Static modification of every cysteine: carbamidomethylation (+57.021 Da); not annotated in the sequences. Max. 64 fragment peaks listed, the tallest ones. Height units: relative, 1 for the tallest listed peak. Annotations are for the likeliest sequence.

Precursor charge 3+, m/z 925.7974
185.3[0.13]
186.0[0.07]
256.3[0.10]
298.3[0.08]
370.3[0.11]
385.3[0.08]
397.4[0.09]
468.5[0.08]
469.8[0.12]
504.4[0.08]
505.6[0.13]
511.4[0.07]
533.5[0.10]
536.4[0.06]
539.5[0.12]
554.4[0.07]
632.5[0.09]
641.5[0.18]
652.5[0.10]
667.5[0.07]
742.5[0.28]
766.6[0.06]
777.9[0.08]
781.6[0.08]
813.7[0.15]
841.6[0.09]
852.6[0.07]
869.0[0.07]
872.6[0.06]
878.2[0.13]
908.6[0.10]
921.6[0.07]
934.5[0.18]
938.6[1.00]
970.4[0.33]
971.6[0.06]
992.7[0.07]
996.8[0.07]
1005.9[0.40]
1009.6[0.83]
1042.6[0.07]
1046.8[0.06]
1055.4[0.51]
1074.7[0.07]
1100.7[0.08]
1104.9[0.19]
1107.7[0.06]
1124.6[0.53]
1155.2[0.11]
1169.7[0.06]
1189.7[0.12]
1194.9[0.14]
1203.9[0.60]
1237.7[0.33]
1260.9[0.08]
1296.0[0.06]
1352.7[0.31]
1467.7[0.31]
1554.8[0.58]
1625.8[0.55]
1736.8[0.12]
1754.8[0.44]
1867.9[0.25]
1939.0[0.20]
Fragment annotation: 504.4: y4 | 641.5: y5 | 742.5: y6 | 841.6: y7 | 938.6: y8 | 469.8: y8++ | 1009.6: y9 | 505.6: y9++ | 1124.6: y10 | 1237.7: y11 | 1352.7: y12 | 1467.7: y13 | 1554.8: y14 | 777.9: y14++ | 1625.8: y15 | 813.7: y15++ | 1754.8: y16 | 878.2: y16++ | 1867.9: y17 | 934.5: y17++ | 1939.0: y18 | 970.4: y18++ | 1005.9: y19++ | 1055.4: y20++ | 1104.9: y21++ | 1155.2: y22++ | 1203.9: y23++ | 1260.9: y24++ | 185.3: b2 | 256.3: b3 | 370.3: b4 | 667.5: b7 | 766.6: b8 | 908.6: b10 | 511.4: b11++ | 921.6: y8-NH3 | 992.7: y9-NH3 | 1107.7: y10-NH3 | 1736.8: y16-H2O | 869.0: y16-H2O++ | 996.8: y19-H2O++ | 1194.9: y23-H2O++
Sequence: IAANPTVVAALEASDDLDAPVTHEEAR
Estimated confidence: almost certain, 99%
Share of listed intensity explained: 85% | Bonds covered: 22 of 26 | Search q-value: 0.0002 | Neutral mass: 2774.370 Da | Order not shown by the fragments: I1-A2, E24-R27

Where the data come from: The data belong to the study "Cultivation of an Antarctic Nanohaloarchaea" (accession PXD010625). Conditions of this sample: run type: fraction series; organism: Candidatus Nanohaloarchaeum antarcticus with Halorubrum lacusprofundi (enrichment co-culture); material: cells (whole cell protein extract); extract: SDS-PAGE gel slice, in-gel trypsin digest; fraction: gel slice 52-95 kDa. Proteins were digested with trypsin. What were the spectra measured on? Orbitrap Fusion Lumos. Fragments were measured at unit resolution, so match them within 0.5 m/z.